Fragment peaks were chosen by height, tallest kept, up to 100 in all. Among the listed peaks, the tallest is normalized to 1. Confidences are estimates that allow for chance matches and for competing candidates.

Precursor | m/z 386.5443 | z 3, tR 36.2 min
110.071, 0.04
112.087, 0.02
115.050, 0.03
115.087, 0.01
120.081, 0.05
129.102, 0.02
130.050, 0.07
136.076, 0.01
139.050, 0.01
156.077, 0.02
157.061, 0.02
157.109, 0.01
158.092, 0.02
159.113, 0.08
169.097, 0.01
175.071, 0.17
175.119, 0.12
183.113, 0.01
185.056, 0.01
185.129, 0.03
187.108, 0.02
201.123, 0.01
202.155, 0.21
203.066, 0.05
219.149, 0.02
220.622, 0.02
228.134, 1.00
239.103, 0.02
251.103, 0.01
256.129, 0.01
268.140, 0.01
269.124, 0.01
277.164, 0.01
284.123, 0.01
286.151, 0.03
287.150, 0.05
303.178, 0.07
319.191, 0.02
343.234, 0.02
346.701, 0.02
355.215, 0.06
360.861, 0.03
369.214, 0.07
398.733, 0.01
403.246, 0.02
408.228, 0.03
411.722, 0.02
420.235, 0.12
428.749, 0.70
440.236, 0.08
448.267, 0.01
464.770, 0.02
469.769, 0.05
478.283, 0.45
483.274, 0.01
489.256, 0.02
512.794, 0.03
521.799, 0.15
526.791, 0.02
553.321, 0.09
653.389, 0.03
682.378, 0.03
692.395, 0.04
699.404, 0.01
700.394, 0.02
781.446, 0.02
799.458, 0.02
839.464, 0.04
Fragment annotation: 110.07 imm(H), 112.09 imm(R-NH3), 120.08 imm(F), 157.11 y1-H2O, 158.09 y1-NH3, 159.11 internal SV-CO, 169.10 internal SV-H2O, 175.07 a2, 175.12 y1, 185.06 b2-H2O, 187.11 internal SV, 203.07 b2, 220.62 y3^2, 277.16 y4^2, 284.12 b3-H2O, 286.15 y2-NH3, 303.18 y2, 319.19 y7^3, 346.70 y5-NH3^2, 355.22 y5^2, 403.25 internal VFR, 420.24 y6-NH3^2, 428.75 y6^2, 440.24 y3, 469.77 y7-NH3^2, 478.28 y7^2, 512.79 y8-H2O^2, 521.80 y8^2, 553.32 y4, 692.40 y5-NH3, 839.46 y6-NH3
Top candidate: DSVFRIHQR
Match probability: 0.99
Other possibilities: none
Elemental formula: C50H80N18O14 | Precursor error: +0.8 ppm | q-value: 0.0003 | From protein: Fibrillin-2 (FBN2, P35556) | Observed mass: 1156.611 Da

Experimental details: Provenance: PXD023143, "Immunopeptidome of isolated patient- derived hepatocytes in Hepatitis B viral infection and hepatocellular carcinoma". The sample was prepared from Homo sapiens. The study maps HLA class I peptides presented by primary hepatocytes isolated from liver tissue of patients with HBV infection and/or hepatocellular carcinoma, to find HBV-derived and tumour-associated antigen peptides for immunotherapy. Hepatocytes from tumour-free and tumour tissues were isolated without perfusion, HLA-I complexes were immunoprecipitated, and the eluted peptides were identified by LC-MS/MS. The peptides were analyzed without enzymatic digestion. MS/MS on Orbitrap Fusion Lumos, fragmentation by HCD.